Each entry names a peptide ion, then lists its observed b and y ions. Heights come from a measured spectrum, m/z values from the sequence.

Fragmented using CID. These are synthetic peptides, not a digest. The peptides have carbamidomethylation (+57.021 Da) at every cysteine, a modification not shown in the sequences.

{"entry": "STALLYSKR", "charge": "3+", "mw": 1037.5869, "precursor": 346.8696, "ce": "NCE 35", "ms2": [[152.1106,0.001,"y2^2"],[175.1190,0.021,"y1"],[189.0870,0.162,"b2"],[195.6266,0.002,"y3^2"],[260.1241,0.007,"b3"],[277.1583,0.014,"y4^2"],[303.2139,0.017,"y2"],[333.7003,0.035,"y5^2"],[373.2082,0.006,"b4"],[390.2423,0.105,"y6^2"],[390.2459,0.105,"y3"],[425.7609,1.000,"y7^2"],[432.7449,0.003,"b8^2"],[476.2847,0.094,"y8^2"],[486.2922,0.004,"b5"],[553.3093,0.014,"y4"],[649.3555,0.001,"b6"],[666.3933,0.008,"y5"],[779.4774,0.001,"y6"],[850.5145,0.001,"y7"]]}

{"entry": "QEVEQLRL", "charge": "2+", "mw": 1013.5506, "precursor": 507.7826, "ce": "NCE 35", "ms2": [[258.1085,0.204,"b2"],[265.1765,0.003,"y4^2"],[288.2030,1.000,"y2"],[329.6978,0.049,"y5^2"],[357.1768,0.197,"b3"],[379.2320,0.354,"y6^2"],[401.2871,0.638,"y3"],[442.2352,0.340,"b7^2"],[486.2195,0.059,"b4"],[529.3456,0.731,"y4"],[614.2780,0.018,"b5"],[658.3882,0.639,"y5"],[727.3621,0.030,"b6"],[757.4567,0.354,"y6"],[883.4632,0.003,"b7"],[886.4993,0.016,"y7"]]}

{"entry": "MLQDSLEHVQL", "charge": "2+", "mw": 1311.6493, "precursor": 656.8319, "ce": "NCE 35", "ms2": [[245.1318,0.076,"b2"],[260.1605,0.072,"y2"],[313.1689,0.005,"y5^2"],[359.2289,0.028,"y3"],[373.1904,0.084,"b3"],[413.2269,0.013,"y7^2"],[470.7404,0.018,"y8^2"],[477.7211,0.027,"b8^2"],[488.2173,0.076,"b4"],[496.2878,0.121,"y4"],[527.2553,0.111,"b9^2"],[534.7697,0.328,"y9^2"],[575.2494,0.052,"b5"],[591.2846,1.000,"b10^2"],[591.3117,1.000,"y10^2"],[625.3304,0.218,"y5"],[688.3334,0.044,"b6"],[738.4145,0.077,"y6"],[817.3760,0.051,"b7"],[825.4465,0.117,"y7"],[940.4734,0.276,"y8"],[954.4349,0.063,"b8"],[1053.5034,0.266,"b9"],[1068.5320,0.162,"y9"],[1181.5619,0.037,"b10"],[1181.6161,0.037,"y10"]]}

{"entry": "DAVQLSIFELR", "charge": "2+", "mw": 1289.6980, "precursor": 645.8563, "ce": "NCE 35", "ms2": [[187.0713,0.024,"b2"],[286.1397,0.132,"b3"],[288.2030,0.068,"y2"],[339.2027,0.006,"y5^2"],[414.1983,0.094,"b4"],[417.2456,0.192,"y3"],[439.2607,0.007,"y7^2"],[503.2900,0.142,"y8^2"],[527.2824,0.385,"b5"],[552.8242,0.309,"y9^2"],[564.3140,1.000,"y4"],[588.3428,0.032,"y10^2"],[614.3144,0.378,"b6"],[677.3981,0.515,"y5"],[727.3985,0.435,"b7"],[764.4301,0.833,"y6"],[874.4669,0.134,"b8"],[877.5142,0.415,"y7"],[1003.5095,0.084,"b9"],[1005.5728,0.402,"y8"],[1104.6411,0.016,"y9"],[1116.5935,0.061,"b10"]]}